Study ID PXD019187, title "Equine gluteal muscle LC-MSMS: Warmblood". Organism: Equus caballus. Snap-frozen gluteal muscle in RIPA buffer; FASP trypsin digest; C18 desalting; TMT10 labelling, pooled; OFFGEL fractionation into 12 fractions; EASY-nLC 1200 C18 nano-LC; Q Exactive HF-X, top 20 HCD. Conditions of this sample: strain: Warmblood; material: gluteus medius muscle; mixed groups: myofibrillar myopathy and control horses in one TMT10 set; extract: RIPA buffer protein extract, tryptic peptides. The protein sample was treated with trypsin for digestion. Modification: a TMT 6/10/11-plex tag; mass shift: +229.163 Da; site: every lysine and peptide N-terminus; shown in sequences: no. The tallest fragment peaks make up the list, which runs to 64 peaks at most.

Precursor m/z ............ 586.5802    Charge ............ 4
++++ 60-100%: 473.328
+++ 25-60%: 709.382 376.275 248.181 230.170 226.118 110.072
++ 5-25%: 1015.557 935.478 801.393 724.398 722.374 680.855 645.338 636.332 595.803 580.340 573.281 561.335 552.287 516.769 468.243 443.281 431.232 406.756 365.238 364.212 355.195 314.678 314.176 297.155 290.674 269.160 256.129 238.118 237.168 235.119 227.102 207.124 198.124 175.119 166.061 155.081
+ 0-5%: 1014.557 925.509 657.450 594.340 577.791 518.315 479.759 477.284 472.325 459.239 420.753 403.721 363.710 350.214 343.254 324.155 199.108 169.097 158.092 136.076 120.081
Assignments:
- y1, 376.275
- y2, 473.328
- y2 2+, 237.168
- y4, 657.450
- b2, 443.281
- b3, 580.340
- b3 2+, 290.674
- b4, 709.382
- b4 2+, 355.195
- b5 2+, 403.721
- b6, 935.478
- b6 2+, 468.243
- b7 2+, 516.769
- b8 2+, 552.287
- b9 2+, 595.803
- b10 2+, 645.338
- b11 2+, 680.855
- b6-H2O 2+, 459.239
- b10-H2O 2+, 636.332
- b12-H2O 2+, 722.374
- internal PG, 155.081
- internal PA, 169.097
- internal TP, 199.108
- internal PGA, 226.118
- internal EP, 227.102
- internal PAS-H2O, 238.118
- internal PAS, 256.129
- internal PGAA, 297.155
- internal PEP, 324.155
- H immonium, 110.072
- intact tag, 230.170
Peptide call: VNHEPEPASVATPGAALPK
Estimated probability: 0.99
Calculated mass: 2342.3000 Da
Matched intensity: 66%
Backbone bonds with an ion: 13 of 18
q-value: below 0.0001
Precursor neutral mass: 2342.292 Da
Order not fixed by the main ion series: V1-N2, T12-A15, A16-L17